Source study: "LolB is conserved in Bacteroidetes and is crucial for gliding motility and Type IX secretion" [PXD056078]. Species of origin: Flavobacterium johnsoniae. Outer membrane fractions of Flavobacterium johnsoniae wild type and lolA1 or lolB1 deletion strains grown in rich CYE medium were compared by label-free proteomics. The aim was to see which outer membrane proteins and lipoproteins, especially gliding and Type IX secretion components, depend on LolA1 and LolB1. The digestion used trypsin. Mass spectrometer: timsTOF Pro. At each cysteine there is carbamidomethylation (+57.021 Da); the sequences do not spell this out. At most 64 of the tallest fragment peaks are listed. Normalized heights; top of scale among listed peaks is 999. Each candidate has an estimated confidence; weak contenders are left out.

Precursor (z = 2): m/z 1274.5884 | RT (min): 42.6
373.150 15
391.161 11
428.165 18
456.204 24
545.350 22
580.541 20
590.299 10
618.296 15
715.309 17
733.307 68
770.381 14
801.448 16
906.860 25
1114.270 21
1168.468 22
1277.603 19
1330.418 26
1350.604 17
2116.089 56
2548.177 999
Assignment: NEFNLDPIESNEETDEIVNQAK
Match probability: 0.60
Peak identities: {"801.448": "y7", "391.161": "b3", "618.296": "b5", "733.307": "b6", "373.150": "b3-H2O", "715.309": "b6-H2O", "2548.177": "p"}